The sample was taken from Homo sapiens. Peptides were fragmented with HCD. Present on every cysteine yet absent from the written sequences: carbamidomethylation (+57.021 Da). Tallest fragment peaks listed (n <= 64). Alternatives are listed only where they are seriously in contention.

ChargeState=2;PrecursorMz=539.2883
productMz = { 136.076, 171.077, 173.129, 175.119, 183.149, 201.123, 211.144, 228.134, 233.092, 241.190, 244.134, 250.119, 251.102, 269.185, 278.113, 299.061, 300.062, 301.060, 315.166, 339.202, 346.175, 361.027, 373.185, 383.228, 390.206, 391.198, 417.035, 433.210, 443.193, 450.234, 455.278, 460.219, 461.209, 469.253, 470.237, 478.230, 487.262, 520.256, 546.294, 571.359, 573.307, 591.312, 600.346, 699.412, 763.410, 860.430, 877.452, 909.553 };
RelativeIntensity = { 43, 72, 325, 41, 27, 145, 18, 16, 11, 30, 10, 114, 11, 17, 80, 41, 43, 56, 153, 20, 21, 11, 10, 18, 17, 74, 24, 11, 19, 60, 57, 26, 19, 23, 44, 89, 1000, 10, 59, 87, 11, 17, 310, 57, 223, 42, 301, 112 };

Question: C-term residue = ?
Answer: Arginine, written R.

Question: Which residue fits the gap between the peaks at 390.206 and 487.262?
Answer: The spacing comes out at 97.056. That corresponds to proline (P), residue mass 97.053.

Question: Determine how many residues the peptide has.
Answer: Peptide length = 10 residues.

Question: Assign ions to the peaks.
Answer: y5 487.262 | a2 173.129 | y6 600.346 | y8 877.452 | y7 763.410 | b3 315.166 | b2 201.123 | NY-28 internal 250.119 | b4 478.230 | NY internal 278.113 | LNY internal 391.198 | a4 450.234 | y5-17 470.237 | imm Y 136.076 | y8-17 860.430 | y1 175.119 | LP-28 internal 183.149 | b4-18 460.219 | y5-18 469.253 | LP internal 211.144 | y4 390.206 | b5 591.312 | LN internal 228.134 | b5-18 573.307 | y4-17 373.185 | y5^2 244.134

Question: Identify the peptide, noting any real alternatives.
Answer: SLNYLPSAGR (99%)

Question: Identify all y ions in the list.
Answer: y1, y4, y5, y6, y7 and y8.

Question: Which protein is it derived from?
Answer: Synaptotagmin-17 (SYT17, Q9BSW7), residues 328 to 337.

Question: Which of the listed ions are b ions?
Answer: b2, b3, b4 and b5.

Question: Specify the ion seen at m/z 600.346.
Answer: m/z 600.346 corresponds to y6, i.e. the last 6 residues (LPSAGR), charge 1+.